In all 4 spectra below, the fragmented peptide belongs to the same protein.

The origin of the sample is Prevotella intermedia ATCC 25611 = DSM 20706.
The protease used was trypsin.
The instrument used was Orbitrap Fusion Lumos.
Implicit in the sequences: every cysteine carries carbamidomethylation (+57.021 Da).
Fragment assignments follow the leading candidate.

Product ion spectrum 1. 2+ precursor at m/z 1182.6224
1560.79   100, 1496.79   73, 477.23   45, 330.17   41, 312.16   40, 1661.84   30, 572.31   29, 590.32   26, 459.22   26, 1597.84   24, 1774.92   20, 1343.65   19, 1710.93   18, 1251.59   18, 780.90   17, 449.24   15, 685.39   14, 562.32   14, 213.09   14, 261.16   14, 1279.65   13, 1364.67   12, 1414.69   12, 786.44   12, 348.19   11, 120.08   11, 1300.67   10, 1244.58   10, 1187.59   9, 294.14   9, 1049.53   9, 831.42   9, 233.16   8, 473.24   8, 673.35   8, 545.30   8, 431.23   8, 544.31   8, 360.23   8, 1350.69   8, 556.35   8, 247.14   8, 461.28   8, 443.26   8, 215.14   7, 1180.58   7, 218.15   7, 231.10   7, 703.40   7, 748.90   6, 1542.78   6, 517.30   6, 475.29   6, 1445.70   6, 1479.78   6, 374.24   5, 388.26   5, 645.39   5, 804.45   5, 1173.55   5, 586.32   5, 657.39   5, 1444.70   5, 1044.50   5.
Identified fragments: 1560.79 y14 | 1496.79 y14-CH4SO | 477.23 b4 | 330.17 b3 | 312.16 b3-H2O | 1661.84 y15 | 572.31 b5-H2O | 590.32 b5 | 459.22 b4-H2O | 1597.84 y15-CH4SO | 1774.92 y16 | 1710.93 y16-CH4SO | 1251.59 y11 | 780.90 y14 2+ | 449.24 a4 | 685.39 b6-H2O | 562.32 a5 | 213.09 b2-H2O | 261.16 internal-FI | 1364.67 y12 | 786.44 b7-H2O | 348.19 internal-TVF | 120.08 F immonium | 1300.67 y12-CH4SO | 1187.59 y11-CH4SO | 1049.53 y9 | 831.42 y15 2+ | 233.16 internal-FI-CO | 360.23 internal-VFI | 247.14 internal-VF | 461.28 internal-TVFI | 215.14 internal-LT | 218.15 y2 | 231.10 b2 | 703.40 b6 | 748.90 y14-CH4SO 2+ | 1542.78 y14-H2O | 517.30 y5 | 475.29 internal-FILT | 374.24 internal-FIL | 388.26 y4 | 645.39 y6 | 804.45 b7
Top candidate: ETVFILTPVLSDEQM(ox)KEAVAK [99%]

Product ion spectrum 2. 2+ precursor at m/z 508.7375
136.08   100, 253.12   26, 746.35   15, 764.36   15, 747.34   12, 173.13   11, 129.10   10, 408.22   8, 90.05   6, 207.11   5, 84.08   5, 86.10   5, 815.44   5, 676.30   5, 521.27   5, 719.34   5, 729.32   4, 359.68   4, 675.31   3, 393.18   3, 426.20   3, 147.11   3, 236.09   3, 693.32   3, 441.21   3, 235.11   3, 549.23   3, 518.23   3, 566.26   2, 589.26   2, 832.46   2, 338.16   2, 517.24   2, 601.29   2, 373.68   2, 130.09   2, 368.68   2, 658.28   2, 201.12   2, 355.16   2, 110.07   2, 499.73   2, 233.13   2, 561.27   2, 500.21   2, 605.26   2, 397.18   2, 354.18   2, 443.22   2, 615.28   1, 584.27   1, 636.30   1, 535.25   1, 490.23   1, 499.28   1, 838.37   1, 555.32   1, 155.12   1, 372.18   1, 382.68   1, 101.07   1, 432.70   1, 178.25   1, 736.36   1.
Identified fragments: 136.08 Y immonium | 253.12 y2 | 746.35 b7-H2O | 764.36 b7 | 90.05 y1 | 84.08 K-NH3 immonium | 676.30 b6-NH3 | 675.31 b6-H2O | 393.18 internal-YSAA | 693.32 b6 | 235.11 y2-H2O | 518.23 b4-NH3 | 338.16 b6-H2O 2+ | 517.24 b4-H2O | 373.68 b7-H2O 2+ | 355.16 b3-NH3 | 499.73 p-H2O 2+ | 605.26 b5-NH3 | 354.18 b3-H2O | 535.25 b4 | 372.18 b3 | 382.68 b7 2+ | 101.07 a1 | 736.36 a7
Top candidate: QDKYSAAYA [99%]

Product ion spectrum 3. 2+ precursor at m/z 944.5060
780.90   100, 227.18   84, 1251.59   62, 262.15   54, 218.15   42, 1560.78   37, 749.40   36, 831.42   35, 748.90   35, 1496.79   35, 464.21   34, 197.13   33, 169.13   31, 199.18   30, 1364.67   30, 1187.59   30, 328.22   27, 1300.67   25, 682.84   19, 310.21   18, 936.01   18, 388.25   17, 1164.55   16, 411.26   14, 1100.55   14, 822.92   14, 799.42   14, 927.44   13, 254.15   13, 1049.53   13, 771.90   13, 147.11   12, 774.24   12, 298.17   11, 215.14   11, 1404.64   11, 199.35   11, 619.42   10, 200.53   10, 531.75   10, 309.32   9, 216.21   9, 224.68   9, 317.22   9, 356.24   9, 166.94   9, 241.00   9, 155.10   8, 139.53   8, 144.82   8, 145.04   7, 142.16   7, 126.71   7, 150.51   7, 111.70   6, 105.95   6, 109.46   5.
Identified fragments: 780.90 y14 2+ | 227.18 b2 | 1251.59 y11 | 218.15 y2 | 1560.78 y14 | 749.40 y14-CH4SO 2+ isotope | 831.42 y15 2+ | 748.90 y14-CH4SO 2+ | 1496.79 y14-CH4SO | 197.13 internal-PV | 169.13 internal-PV-CO | 199.18 a2 | 1364.67 y12 | 1187.59 y11-CH4SO | 328.22 b3 | 1300.67 y12-CH4SO | 682.84 y12 2+ | 310.21 b3-H2O | 388.25 y4 | 1164.55 y10 | 411.26 internal-LTPV | 1100.55 y10-CH4SO | 822.92 y15-NH3 2+ | 799.42 y15-CH4SO 2+ | 1049.53 y9 | 771.90 y14-H2O 2+ | 147.11 y1 | 298.17 internal-TPV | 215.14 internal-LT | 619.42 b6-H2O | 317.22 y3
Top candidate: ILTPVLSDEQM(ox)KEAVAK [99%]

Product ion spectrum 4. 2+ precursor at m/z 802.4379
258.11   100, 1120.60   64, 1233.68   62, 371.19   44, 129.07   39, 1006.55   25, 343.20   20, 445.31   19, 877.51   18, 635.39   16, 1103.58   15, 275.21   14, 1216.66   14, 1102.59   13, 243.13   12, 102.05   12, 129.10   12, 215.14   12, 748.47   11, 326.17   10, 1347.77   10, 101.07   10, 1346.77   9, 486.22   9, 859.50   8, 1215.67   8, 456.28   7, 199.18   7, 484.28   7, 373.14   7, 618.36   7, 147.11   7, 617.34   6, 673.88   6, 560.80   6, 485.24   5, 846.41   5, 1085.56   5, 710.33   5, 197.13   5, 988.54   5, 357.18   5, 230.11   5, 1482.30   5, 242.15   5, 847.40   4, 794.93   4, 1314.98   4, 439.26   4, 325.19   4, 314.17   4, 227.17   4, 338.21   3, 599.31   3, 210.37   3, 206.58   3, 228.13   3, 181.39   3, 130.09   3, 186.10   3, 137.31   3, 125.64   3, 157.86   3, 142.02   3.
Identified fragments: 258.11 b3 | 1120.60 y9 | 1233.68 y10 | 371.19 b4 | 129.07 b2 | 1006.55 y8 | 343.20 a4 | 445.31 y4 | 877.51 y7 | 635.39 y5 | 1103.58 y9-NH3 | 275.21 y2 | 1216.66 y10-NH3 | 1102.59 y9-H2O | 243.13 internal-EI | 102.05 E immonium | 129.10 y1-H2O | 215.14 internal-EI-CO | 748.47 y6 | 1347.77 y11 isotope | 101.07 a2 | 1346.77 y11 | 486.22 internal-LNEE | 859.50 y7-H2O | 1215.67 y10-H2O | 456.28 a5 | 199.18 internal-IL-CO | 484.28 b5 | 373.14 internal-NEE | 618.36 y5-NH3 | 147.11 y1 | 617.34 y10 2+ | 673.88 y11 2+ | 560.80 y9 2+ | 710.33 b7-NH3 | 988.54 y8-H2O | 357.18 internal-LNE | 230.11 a3 | 439.26 y7 2+ | 314.17 internal-AEI | 227.17 internal-IL | 228.13 internal-LN | 130.09 y1-NH3
Top candidate: GAEILNEEIW(kyn)GLKK [90%]

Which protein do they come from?
Small ribosomal subunit protein bS6 (rpsF, A0A0H5BL28).

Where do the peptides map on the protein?
ETVFILTPVLSDEQMKEAVAK (5-25), ILTPVLSDEQMKEAVAK (9-25), GAEILNEEIWGLKK (34-47), QDKYSAAYA (93-101).

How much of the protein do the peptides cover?
In residues: 44 of 114, or 39%.